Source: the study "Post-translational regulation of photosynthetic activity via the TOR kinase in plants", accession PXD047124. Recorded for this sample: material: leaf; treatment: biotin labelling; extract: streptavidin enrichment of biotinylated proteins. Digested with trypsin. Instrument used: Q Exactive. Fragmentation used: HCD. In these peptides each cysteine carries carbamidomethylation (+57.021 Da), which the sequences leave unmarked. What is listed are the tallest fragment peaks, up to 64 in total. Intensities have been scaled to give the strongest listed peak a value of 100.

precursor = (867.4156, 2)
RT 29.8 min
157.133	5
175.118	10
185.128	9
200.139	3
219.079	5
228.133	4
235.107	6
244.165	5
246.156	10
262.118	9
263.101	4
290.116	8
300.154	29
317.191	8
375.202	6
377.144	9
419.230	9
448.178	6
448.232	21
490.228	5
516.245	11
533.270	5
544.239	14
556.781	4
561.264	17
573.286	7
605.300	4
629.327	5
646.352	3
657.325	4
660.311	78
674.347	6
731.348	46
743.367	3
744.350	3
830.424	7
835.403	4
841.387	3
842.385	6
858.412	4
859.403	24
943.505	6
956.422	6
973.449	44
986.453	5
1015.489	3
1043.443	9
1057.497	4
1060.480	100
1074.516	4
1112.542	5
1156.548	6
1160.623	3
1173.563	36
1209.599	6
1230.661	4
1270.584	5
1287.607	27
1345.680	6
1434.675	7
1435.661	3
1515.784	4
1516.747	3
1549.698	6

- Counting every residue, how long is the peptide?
  The peptide is 16 residues long.

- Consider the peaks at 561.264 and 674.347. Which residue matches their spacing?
  Here the gap is 113.083, a match for leucine or isoleucine (L/I) with its residue mass of 113.084.

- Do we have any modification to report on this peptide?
  No, there is none to report.

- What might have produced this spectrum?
  IADFNLSNQAPDMAAR [secure, 99%]

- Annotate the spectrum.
  157.133	a2
175.118	y1
185.128	b2
200.139	internal NL-28
228.133	internal NL
235.107	internal DF-28
246.156	y2
262.118	internal FN
263.101	internal DF
300.154	b3
317.191	y3
375.202	internal FNL
377.144	internal DFN
448.178	internal ADFN
448.232	y4
490.228	internal DFNL
533.270	a5
544.239	b5-17
561.264	b5
646.352	a6
657.325	b6-17
660.311	y6
674.347	b6
731.348	y7
743.367	b7-18
744.350	b7-17
842.385	y8-17
858.412	parent-18^2
859.403	y8
956.422	y9-17
973.449	y9
986.453	b9-17
1057.497	b10-17
1060.480	y10
1074.516	b10
1173.563	y11
1270.584	y12-17
1287.607	y12
1434.675	y13
1549.698	y14
Probable second peptide in the scan: AM[Oxidation]AVDTSVLGLSPEEAK (2+, m/z 867.43): b2 219.079, b3 290.116, y5 573.286, y8 830.424, y9 943.505, y12 1230.661, y13 1345.680, y15 1515.784